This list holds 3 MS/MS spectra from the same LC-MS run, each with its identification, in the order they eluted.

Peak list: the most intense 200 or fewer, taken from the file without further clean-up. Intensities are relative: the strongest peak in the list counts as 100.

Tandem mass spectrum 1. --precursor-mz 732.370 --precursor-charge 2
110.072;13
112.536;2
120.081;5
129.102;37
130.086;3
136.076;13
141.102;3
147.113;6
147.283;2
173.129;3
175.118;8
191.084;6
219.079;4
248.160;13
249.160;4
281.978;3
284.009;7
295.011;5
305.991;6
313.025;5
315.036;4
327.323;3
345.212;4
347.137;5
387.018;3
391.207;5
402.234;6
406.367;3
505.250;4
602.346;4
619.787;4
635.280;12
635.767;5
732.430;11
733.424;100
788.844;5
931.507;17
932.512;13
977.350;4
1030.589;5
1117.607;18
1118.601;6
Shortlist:
1. M(ox)AQSVSELSLGPTK (prob. 0.99)
Explained intensity: 37% | Cleavages seen: 8 of 13 | Protein match: Zinc finger FYVE domain-containing protein 1 (ZFYVE1, Q9HBF4) | Position in protein: 567-580 | Protein's organism: Homo sapiens
Assigned peaks:
129.102  y1-H2O
130.086  y1-NH3
147.113  y1
191.084  a2
219.079  b2
248.160  y2
249.160  y2 isotope
345.212  y3
347.137  b3
402.234  y4
602.346  y6
931.507  y9
932.512  y9 isotope
1117.607  y11
1118.601  y11 isotope

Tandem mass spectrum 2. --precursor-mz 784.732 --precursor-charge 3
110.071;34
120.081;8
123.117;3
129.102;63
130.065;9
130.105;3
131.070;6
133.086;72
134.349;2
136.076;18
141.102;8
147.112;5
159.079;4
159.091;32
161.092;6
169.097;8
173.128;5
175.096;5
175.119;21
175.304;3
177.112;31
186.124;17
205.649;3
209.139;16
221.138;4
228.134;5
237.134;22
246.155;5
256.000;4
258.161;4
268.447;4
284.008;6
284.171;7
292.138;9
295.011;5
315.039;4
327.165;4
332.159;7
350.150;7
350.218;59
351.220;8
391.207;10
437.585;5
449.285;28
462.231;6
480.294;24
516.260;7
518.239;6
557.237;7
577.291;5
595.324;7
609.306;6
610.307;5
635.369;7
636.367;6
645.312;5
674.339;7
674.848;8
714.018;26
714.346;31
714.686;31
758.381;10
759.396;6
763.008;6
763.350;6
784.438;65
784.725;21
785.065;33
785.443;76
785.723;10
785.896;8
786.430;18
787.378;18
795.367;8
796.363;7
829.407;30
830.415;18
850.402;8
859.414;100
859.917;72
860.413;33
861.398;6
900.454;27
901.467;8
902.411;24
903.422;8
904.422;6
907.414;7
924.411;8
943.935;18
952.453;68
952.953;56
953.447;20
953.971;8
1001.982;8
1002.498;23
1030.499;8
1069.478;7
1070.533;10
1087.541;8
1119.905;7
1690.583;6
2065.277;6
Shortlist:
1. IVHVWPGTDGFLKDNNNAAQR (prob. 0.90)
Explained intensity: 44% | Cleavages seen: 9 of 20 | Protein match: Zinc finger FYVE domain-containing protein 1 (ZFYVE1, Q9HBF4) | Position in protein: 539-559 | Protein's organism: Homo sapiens
Assigned peaks:
110.071  imm(H)
120.081  imm(F)
159.091  imm(W)
175.119  y1
350.218  b3
351.220  b3 isotope
449.285  b4
635.369  b5
674.339  y12++
714.018  y19+++
714.346  y19+++ isotope
714.686  y19+++ 2nd isotope
787.378  y7
850.402  y16-H2O++
859.414  y16++
859.917  y16++ isotope
860.413  y16++ 2nd isotope
902.411  y8
903.422  y8 isotope
904.422  y8 2nd isotope
943.935  y17-NH3++
952.453  y17++
952.953  y17++ isotope
953.447  y17++ 2nd isotope
1001.982  y18++
1030.499  y9

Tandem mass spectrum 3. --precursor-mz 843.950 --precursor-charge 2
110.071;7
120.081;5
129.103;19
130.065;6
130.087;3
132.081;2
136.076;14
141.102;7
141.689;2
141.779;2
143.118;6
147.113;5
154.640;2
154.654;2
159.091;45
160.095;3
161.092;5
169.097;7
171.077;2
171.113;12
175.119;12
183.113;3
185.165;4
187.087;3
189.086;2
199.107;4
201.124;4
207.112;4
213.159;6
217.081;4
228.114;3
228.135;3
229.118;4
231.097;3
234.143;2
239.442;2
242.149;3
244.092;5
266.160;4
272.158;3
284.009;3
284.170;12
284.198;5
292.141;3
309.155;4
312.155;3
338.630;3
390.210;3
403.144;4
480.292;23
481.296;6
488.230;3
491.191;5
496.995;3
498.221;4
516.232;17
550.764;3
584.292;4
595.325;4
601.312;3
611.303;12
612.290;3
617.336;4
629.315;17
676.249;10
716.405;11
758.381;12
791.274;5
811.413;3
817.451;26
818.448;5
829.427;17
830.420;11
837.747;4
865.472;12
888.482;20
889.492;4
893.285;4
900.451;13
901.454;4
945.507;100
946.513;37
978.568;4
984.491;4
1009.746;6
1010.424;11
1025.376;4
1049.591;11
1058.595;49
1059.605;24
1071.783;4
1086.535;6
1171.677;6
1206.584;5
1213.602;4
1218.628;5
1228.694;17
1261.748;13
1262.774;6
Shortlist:
1. IDTEGLLGATVNLSQR (prob. 0.99)
Explained intensity: 46% | Cleavages seen: 11 of 15 | Protein match: Zinc finger FYVE domain-containing protein 1 (ZFYVE1, Q9HBF4) | Position in protein: 234-249 | Protein's organism: Homo sapiens
Assigned peaks:
175.119  y1
201.124  a2
229.118  b2
242.149  internal LGA
272.158  internal ATV
284.198  internal GLL
312.155  b3-H2O
390.210  y3
403.144  internal DTEG
498.221  b5-H2O
516.232  b5
611.303  b6-H2O
617.336  y5
629.315  b6
716.405  y6
817.451  y7
818.448  y7 isotope
888.482  y8
889.492  y8 isotope
945.507  y9
946.513  y9 isotope
1058.595  y10
1059.605  y10 isotope
1171.677  y11
1228.694  y12

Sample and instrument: This one is from Homo sapiens. Ions fragmented via HCD.